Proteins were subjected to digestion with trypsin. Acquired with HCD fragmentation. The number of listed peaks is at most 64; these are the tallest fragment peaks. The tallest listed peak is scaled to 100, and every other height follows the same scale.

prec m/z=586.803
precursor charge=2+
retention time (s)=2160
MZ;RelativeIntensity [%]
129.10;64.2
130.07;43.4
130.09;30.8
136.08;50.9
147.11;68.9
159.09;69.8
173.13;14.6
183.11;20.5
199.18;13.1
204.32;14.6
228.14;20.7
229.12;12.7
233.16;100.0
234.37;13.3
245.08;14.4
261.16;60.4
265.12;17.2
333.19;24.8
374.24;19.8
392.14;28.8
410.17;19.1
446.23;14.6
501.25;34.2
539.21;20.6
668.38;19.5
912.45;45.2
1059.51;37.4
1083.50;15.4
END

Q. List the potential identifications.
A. IFEDFFINK (prob. 99%)

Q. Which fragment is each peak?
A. [(233.16, "a2+"), (147.11, "y1+"), (129.10, "y1-H2O+"), (261.16, "b2+"), (912.45, "b7+"), (1059.51, "y8+"), (130.09, "y1-NH3+"), (392.14, "internal-FED"), (228.14, "internal-IN"), (539.21, "internal-FEDF"), (374.24, "y3+"), (668.38, "y5+"), (410.17, "internal-DFF"), (245.08, "internal-ED")]

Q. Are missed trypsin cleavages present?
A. Zero missed sites.

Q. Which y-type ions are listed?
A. y1, y3, y5 and y8.

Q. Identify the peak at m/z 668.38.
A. Assignment for m/z 668.38: y5+, i.e. the last 5 residues (FFINK), charge 1+.